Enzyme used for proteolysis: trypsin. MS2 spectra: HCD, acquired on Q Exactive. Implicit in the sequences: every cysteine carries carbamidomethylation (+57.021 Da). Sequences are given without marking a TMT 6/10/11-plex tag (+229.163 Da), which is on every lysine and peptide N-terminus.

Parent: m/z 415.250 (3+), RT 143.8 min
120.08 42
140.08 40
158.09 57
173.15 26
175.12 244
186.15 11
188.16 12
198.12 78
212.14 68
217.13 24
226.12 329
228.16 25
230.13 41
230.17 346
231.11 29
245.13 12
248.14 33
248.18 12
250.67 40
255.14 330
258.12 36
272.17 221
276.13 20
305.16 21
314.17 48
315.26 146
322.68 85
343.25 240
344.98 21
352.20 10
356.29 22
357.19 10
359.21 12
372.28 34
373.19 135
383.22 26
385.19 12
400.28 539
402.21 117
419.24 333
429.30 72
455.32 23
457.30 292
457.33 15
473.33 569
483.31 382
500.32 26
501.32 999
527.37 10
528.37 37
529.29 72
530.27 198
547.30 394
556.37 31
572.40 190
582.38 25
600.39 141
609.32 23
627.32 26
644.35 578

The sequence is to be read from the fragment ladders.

Precursor: m/z 415.250; charge: 3+; neutral mass: 1242.728 Da.

y series, C-terminal end first, starting from the mass of water plus a proton (19.018):
y1 175.12: +156.10 = R
y2 272.17: +97.05 = P
y3 419.24: +147.07 = F
y4 547.30: +128.06 = Q
y5 644.35: +97.05 = P
Last y ion to MH+: 599.39 = residues not identified by this step

b ladder from the N-terminus, baseline proton = 1.007:
b1 343.25: +342.24 = L/I with the terminal +229.16
b2 400.28: +57.03 = G
b3 501.32: +101.04 = T
b4 600.39: +99.07 = V

The spectrum matches LGTVPQFPR, whose calculated mass is 1242.729 Da. Telling L from I takes more than these masses.

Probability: 99%
Annotated peaks: Imm-F = 120.08, y1-NH3 = 158.09, y1 = 175.12, int PQ-CO = 198.12, int FP-CO = 217.13, int PQ = 226.12, tag ion = 230.17, int FP = 245.13, int QF-CO = 248.14, y2-NH3 = 255.14, y2 = 272.17, int QF = 276.13, y5-NH3++ = 314.17, a1 = 315.26, y5++ = 322.68, b1 = 343.25, a2 = 372.28, int PQF = 373.19, b2 = 400.28, y3-NH3 = 402.21, y3 = 419.24, a3 = 473.33, b3-H2O = 483.31, b3 = 501.32, y4-H2O = 529.29, y4-NH3 = 530.27, y4 = 547.30, a4 = 572.40, b4-H2O = 582.38, b4 = 600.39, y5-NH3 = 627.32, y5 = 644.35